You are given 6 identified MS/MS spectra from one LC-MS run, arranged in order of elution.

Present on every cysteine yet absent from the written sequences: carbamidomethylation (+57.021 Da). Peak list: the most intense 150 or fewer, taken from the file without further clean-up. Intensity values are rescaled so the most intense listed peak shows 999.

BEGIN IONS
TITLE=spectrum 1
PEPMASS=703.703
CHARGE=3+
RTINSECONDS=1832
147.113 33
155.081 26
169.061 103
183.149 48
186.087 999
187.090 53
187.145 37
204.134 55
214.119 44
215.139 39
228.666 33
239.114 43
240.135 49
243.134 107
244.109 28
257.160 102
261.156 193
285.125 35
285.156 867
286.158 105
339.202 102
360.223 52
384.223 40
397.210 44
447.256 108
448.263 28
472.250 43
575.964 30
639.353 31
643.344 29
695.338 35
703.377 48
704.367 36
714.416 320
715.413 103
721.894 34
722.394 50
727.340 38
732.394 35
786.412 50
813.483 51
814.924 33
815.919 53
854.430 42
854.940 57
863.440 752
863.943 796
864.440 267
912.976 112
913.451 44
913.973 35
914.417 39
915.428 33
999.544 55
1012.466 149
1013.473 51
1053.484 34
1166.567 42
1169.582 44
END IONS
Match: ANVVPGEGGSGGKADVPGLSVGGK, firm, 99%
Matched intensity: 78%
Protein match: Probable peptidoglycan D,D-transpeptidase FtsI (ftsI, B8H0A0)
Species: Caulobacter vibrioides
Annotated peaks: 186.087 b2 | 285.156 b3 | 863.943 y20++ M+1 | 863.440 y20++ | 714.416 y8 | 864.440 y20++ M+2 | 261.156 y3 | 912.976 y21++ | 447.256 y5 | 286.158 b3 M+1 | 169.061 b2-NH3 | 715.413 y8 M+1 | 257.160 a3 | 204.134 y2 | 999.544 y11 | 187.090 b2 M+1 | 360.223 y4 | 813.483 y9 | 786.412 y18++ | 214.119 internal NV | 854.430 y20-H2O++ | 384.223 b4 | 147.113 y1 | 814.924 y19++ | 448.263 y5 M+1 | 155.081 internal PG

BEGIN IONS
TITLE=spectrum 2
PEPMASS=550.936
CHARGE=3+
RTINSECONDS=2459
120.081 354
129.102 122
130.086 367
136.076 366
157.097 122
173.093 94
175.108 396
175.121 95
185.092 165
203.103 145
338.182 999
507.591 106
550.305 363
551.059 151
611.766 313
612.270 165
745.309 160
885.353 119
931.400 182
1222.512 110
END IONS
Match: TTILPGHWEYDYR, firm, 99%
Matched intensity: 63%
Protein match: DUF3617 domain-containing protein (CCNA_00698, A0A0H3C5D3)
Species: Caulobacter vibrioides
Annotated peaks: 338.182 y2 | 175.108 a2 | 136.076 immonium Y | 611.766 y9++ | 931.400 y6 | 185.092 b2-H2O | 612.270 y9++ M+1 | 745.309 y5 | 203.103 b2 | 1222.512 y9 | 175.121 y1

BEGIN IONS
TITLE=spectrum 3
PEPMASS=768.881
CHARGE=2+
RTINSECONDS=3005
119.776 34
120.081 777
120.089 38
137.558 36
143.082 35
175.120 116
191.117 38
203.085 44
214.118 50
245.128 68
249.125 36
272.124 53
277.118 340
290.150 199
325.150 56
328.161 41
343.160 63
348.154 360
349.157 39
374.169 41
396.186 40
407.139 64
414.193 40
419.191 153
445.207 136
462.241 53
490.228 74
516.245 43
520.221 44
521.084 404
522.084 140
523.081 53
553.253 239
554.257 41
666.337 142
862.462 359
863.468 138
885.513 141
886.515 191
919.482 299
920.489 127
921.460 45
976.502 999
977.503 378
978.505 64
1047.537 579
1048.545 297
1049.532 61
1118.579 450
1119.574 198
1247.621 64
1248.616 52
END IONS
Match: AAFEAAGGPVLAFCR, good, 90%
Matched intensity: 77%
Protein match: Phosphatase (CCNA_00973, A0A0H3C6T6)
Species: Caulobacter vibrioides
Annotated peaks: 976.502 y9 | 120.081 immonium F | 1047.537 y10 | 1118.579 y11 | 977.503 y9 M+1 | 348.154 internal AFE | 862.462 y7 | 277.118 internal FE | 919.482 y8 | 1048.545 y10 M+1 | 553.253 y4 | 290.150 b3 | 1119.574 y11 M+1 | 419.191 b4 | 666.337 y5 | 863.468 y7 M+1 | 920.489 y8 M+1 | 175.120 y1 | 490.228 b5 | 1247.621 y12 | 978.505 y9 M+2 | 272.124 internal EAA | 1248.616 y12 M+1 | 554.257 y4 M+1 | 349.157 internal AFE M+1 | 249.125 internal FE-CO | 143.082 b2

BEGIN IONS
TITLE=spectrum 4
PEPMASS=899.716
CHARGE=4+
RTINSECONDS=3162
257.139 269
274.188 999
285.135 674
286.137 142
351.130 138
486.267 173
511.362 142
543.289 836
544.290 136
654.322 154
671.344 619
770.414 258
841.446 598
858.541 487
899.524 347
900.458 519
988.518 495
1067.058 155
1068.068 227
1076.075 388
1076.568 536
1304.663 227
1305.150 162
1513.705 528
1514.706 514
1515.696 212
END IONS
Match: KILGVTVFPNADDKPPEVETPDSSAFAVQGPDVR, good, 90%
Matched intensity: 62%
Protein match: Methylmalonyl-CoA mutase beta subunit (CCNA_02458, A0A0H3C946)
Species: Caulobacter vibrioides
Annotated peaks: 274.188 y2 | 543.289 y5 | 671.344 y6 | 841.446 y8 | 1076.568 b20++ M+1 | 988.518 y9 | 858.541 b8 | 1076.075 b20++ | 770.414 y7 | 1304.663 b25++ | 486.267 y4 | 1067.058 b20-H2O++ | 654.322 y6-NH3 | 511.362 b5 | 544.290 y5 M+1

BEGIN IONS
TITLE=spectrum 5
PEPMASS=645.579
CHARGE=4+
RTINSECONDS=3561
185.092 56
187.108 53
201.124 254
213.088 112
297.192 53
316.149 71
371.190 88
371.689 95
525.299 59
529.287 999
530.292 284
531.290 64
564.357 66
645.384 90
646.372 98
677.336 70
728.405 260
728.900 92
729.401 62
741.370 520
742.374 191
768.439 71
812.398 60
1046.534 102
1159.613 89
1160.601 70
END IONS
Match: VTDLKPGQWAQELSDVAPDPAWR, good, 90%
Matched intensity: 67%
Protein match: Peptidase, M16 family (CCNA_02721, A0A0H3CCX1)
Species: Caulobacter vibrioides
Annotated peaks: 529.287 y4 | 741.370 y6 | 530.292 y4 M+1 | 201.124 b2 | 742.374 y6 M+1 | 213.088 internal PD | 371.190 y6++ | 316.149 b3 | 677.336 b12++ | 812.398 y7 | 185.092 internal PD-CO

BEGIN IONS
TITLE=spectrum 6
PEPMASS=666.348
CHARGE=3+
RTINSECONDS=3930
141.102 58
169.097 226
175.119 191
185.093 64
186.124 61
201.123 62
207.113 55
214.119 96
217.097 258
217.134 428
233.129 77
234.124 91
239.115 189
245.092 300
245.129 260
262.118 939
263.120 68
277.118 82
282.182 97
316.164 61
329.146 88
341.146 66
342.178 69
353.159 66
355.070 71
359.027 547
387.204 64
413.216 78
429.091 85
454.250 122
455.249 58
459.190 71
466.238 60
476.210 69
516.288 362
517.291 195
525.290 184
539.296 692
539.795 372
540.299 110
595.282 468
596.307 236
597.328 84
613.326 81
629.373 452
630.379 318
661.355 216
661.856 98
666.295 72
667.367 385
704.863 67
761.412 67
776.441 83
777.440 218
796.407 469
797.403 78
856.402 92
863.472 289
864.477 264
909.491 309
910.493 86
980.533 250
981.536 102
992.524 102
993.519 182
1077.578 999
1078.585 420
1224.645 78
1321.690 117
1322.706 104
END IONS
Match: FNVDLSPFPALEAAAAHAR, firm, 99%
Matched intensity: 59%
Protein match: Maleylpyruvate isomerase (CCNA_03683, A0A0H3CFM6)
Species: Caulobacter vibrioides
Annotated peaks: 1077.578 y11 | 262.118 b2 | 539.296 y11++ | 796.407 y8 | 217.134 internal PF-CO | 1078.585 y11 M+1 | 539.795 y11++ M+1 | 909.491 y9 | 245.092 b2-NH3 | 245.129 internal PF | 980.533 y10 | 169.097 internal PA | 661.355 y13++ | 175.119 y1 | 525.290 y5 | 454.250 y4 | 1321.690 y13 | 540.299 y11++ M+2 | 981.536 y10 M+1 | 661.856 y13++ M+1 | 282.182 internal PAL | 214.119 internal NV | 234.124 a2 | 329.146 internal NVD | 910.493 y9 M+1 | 413.216 internal PFPA | 1224.645 y12 | 459.190 b4-NH3 | 476.210 b4 | 263.120 b2 M+1 | 761.412 y15++ | 704.863 y14++ | 185.093 internal SP | 201.123 internal LS | 316.164 internal FPA | 186.124 internal NV-CO | 455.249 y4 M+1 | 141.102 internal PA-CO
Further peaks fit a co-eluting peptide: THNLEPYFESFINNLR, 3+, precursor 665.33. Ions: 239.115 b2 | 353.159 b3 | 466.238 b4 | 516.288 y4 | 595.282 b5 | 629.373 y5 | 776.441 y6 | 863.472 y7

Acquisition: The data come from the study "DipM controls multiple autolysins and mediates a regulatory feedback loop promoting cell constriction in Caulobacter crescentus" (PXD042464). Sample: Caulobacter vibrioides. Recorded for this sample: strain: NA1000 derivative; material: cells; extract: anti-FLAG co-immunoprecipitation after formaldehyde crosslinking. Digest: trypsin. Fragment spectra were generated by HCD and measured on Q Exactive Plus.